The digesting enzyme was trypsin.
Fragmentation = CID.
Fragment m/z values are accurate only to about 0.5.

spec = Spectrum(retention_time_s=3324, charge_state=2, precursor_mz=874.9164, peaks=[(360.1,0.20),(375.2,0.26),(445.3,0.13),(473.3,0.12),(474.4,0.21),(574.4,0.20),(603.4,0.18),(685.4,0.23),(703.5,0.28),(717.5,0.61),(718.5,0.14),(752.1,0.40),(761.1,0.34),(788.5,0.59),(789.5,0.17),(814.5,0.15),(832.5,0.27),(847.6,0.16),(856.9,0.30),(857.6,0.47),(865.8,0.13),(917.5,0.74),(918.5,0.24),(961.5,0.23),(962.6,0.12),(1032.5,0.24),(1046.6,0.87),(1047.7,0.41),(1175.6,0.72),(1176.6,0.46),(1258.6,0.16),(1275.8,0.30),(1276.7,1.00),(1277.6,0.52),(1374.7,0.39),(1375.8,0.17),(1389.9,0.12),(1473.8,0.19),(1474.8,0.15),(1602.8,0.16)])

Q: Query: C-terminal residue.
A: The residue is lysine (K).

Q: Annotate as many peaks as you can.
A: 375.2 = y3 | 474.4 = y4 | 603.4 = y5 | 717.5 = y6 | 788.5 = y7 | 917.5 = y8 | 1046.6 = y9 | 1175.6 = y10 | 1276.7 = y11 | 1389.9 = y12 | 761.1 = y13²⁺ | 360.1 = b3 | 473.3 = b4 | 574.4 = b5 | 703.5 = b6 | 832.5 = b7 | 961.5 = b8 | 1032.5 = b9 | 1374.7 = b12 | 1473.8 = b13 | 1602.8 = b14 | 752.1 = y13-H2O²⁺ | 685.4 = b6-H2O | 814.5 = b7-H2O | 445.3 = a4 | 1258.6 = b11-NH3 or y11-H2O | 865.8 = prec-H2O²⁺ | 718.5 = y6+i | 789.5 = y7+i | 918.5 = y8+i | 962.6 = b8+i | 1047.7 = y9+i | 1176.6 = y10+i | 1277.6 = y11+i | 1375.8 = b12+i | 1474.8 = b13+i

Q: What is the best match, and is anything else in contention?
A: LDMLTEEEANEVVEK (99%)

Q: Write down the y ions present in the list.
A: y3, y4, y5, y6, y7, y8, y9, y10, y11, y12 and y13.